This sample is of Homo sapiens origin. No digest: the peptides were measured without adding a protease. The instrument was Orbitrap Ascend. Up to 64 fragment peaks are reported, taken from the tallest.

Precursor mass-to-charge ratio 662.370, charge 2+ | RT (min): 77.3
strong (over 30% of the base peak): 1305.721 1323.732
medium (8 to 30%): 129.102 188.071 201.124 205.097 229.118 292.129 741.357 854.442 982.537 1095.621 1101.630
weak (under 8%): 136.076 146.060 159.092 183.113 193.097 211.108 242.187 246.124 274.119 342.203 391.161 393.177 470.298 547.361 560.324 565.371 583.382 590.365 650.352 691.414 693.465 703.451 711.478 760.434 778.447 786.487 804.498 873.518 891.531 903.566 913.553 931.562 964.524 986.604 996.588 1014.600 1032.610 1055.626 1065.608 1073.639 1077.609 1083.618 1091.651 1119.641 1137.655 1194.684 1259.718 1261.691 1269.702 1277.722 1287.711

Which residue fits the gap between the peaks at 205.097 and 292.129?
The difference is 87.032, which corresponds to serine (S), residue mass 87.032.

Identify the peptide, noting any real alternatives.
EVIKLKGYTSW [near certain, 99%]

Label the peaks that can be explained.
136.076 [immonium Y] | 159.092 [immonium W] | 201.124 [a2] | 205.097 [y1] | 211.108 [b2-18] | 229.118 [b2] | 242.187 [internal IK] | 274.119 [y2-18] | 292.129 [y2] | 342.203 [b3] | 393.177 [y3] | 470.298 [b4] | 560.324 [b10^2] | 565.371 [b5-18] | 583.382 [b5] | 693.465 [b6-18] | 711.478 [b6] | 741.357 [y6] | 854.442 [y7] | 903.566 [a8] | 913.553 [b8-18] | 931.562 [b8] | 964.524 [y8-18] | 982.537 [y8] | 1014.600 [b9-18] | 1032.610 [b9] | 1077.609 [y9-18] | 1091.651 [a10] | 1095.621 [y9] | 1101.630 [b10-18] | 1119.641 [b10] | 1194.684 [y10] | 1323.732 [precursor]